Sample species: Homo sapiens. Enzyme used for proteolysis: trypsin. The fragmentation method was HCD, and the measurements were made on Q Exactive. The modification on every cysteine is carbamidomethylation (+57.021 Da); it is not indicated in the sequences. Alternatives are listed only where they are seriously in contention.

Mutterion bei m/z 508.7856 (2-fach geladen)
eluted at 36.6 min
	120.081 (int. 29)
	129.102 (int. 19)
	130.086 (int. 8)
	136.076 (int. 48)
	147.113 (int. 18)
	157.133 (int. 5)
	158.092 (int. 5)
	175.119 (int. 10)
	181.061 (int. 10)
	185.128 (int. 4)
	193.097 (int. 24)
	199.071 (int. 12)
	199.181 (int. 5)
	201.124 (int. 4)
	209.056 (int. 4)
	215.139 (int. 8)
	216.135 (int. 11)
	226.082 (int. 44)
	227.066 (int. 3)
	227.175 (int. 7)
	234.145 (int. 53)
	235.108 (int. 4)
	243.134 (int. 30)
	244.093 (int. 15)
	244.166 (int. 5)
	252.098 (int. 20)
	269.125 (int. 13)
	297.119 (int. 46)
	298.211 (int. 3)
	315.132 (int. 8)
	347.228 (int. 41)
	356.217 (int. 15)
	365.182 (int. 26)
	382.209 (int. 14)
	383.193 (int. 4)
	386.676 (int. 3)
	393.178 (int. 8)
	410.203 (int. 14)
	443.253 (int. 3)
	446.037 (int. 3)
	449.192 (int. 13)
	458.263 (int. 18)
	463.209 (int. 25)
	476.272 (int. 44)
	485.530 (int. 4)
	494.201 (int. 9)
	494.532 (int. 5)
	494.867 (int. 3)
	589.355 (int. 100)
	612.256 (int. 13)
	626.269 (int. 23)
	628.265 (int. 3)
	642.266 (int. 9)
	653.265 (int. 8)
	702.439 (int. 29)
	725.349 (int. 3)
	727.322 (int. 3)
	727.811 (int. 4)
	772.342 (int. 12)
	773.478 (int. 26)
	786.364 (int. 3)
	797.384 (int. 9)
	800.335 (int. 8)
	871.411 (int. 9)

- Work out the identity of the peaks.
  129.102 y1-H2O
130.086 y1-NH3
147.113 y1
157.133 int(AL-CO)
185.128 int(AL)
199.181 int(LL-CO)
201.124 int(LS)
215.139 int(LE-CO)
216.135 y2-H2O
226.082 b2-H2O
227.066 b2-NH3
227.175 int(LL)
234.145 y2
243.134 int(LE)
244.093 b2
297.119 b3-H2O
298.211 int(ALL)
315.132 b3
347.228 y3
356.217 int(LLE)
410.203 b4-H2O
443.253 int(LELS)
458.263 y4-H2O
476.272 y4
589.355 y5
702.439 y6
773.478 y7

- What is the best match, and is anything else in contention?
  1. ENALLELSK	0.99

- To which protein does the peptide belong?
  CCR4-NOT transcription complex subunit 9 (CNOT9, Q92600), residues 36 to 44.

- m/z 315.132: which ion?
  m/z 315.132: b3, the first 3 residues (ENA), charge 1+.